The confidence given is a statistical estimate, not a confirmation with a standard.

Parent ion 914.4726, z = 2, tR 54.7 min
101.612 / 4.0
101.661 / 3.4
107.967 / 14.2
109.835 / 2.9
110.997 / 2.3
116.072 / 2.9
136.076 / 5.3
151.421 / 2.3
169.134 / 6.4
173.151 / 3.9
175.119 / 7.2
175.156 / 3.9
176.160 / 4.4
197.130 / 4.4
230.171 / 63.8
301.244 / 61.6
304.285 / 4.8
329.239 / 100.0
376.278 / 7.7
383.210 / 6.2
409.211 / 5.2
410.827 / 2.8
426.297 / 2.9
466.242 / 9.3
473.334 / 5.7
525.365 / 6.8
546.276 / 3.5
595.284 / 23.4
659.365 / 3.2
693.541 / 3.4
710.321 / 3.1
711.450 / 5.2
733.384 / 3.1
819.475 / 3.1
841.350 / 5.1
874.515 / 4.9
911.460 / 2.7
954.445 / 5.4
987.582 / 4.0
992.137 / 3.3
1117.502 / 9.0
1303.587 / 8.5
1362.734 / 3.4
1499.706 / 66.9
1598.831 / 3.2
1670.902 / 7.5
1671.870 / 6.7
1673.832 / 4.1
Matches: {"[TMT6plex]-VPVWYIMDEFGSR": 0.99}
Modified residues: a TMT 6/10/11-plex tag on the N-terminus
Chemical formula: C83[13C]4H127N18[15N]O22S
Monoisotopic mass: 1826.9228 Da
Mass error: +4.3 ppm
Explained intensity: 78%
Backbone bonds with an ion: 10 of 12
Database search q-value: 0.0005
From protein: Tubulin tyrosine ligase like 12 (Ttll12, D4A1Q9)
Protein positions: 232-244
Organism: Rattus norvegicus
Observed mass: 1826.931 Da
Peaks accounted for: 136.076 (imm Y); 169.134 (internal PV-CO); 175.119 (y1); 197.130 (internal PV); 230.171 (whole tag); 301.244 (a1); 329.239 (b1); 383.210 (internal PVW); 426.297 (b2); 466.242 (y4); 525.365 (b3); 546.276 (internal PVWY); 595.284 (y5); 710.321 (y6); 711.450 (b4); 841.350 (y7); 874.515 (b5); 954.445 (y8); 987.582 (b6); 1117.502 (y9); 1303.587 (y10); 1499.706 (y12)

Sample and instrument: Organism(s): Rattus norvegicus. The sample: material: adenohypophysis; multiplexed conditions: negative control and GnRH (gonadorelin) treated. Digestion was done with trypsin. Instrument = Q Exactive HF; fragmentation = HCD.